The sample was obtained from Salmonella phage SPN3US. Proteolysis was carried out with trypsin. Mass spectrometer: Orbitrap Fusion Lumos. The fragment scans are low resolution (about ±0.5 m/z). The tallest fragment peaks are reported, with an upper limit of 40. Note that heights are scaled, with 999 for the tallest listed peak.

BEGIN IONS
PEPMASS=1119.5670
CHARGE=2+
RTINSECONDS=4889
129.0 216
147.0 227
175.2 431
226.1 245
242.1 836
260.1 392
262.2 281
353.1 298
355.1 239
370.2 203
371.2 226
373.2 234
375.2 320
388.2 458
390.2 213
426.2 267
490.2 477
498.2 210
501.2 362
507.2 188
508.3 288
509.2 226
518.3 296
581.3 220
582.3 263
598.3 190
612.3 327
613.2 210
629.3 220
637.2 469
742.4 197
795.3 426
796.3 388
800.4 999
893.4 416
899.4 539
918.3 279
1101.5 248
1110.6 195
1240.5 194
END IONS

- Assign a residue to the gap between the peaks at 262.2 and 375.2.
  Gap 113.0: leucine or isoleucine (L/I), residue mass 113.1.

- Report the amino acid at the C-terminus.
  K = lysine.

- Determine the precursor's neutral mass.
  Applying (m/z − 1.00728) × 2 yields 2237.119 Da.

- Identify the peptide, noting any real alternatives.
  - LQMQQLQQNNIVYFDLDK, 99%

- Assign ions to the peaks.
  800.4: y(6), 242.1: b(2), 899.4: y(7), 490.2: y(4), 637.2: y(5), 501.2: b(4), 612.3: b(5)-NH3, 375.2: y(3), 262.2: y(2), 355.1: b(3)-H2O, 373.2: b(3), 147.0: y(1), 629.3: b(5), 129.0: y(1)-H2O, 742.4: b(6), 1110.6: p-H2O(2+), 1240.5: y(10)

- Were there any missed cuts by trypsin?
  It has none.

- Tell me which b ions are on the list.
  b2, b3, b4, b5 and b6.

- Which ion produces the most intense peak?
  mz=800.4; ion=y(6); description=the last 6 residues (YFDLDK), charge 1+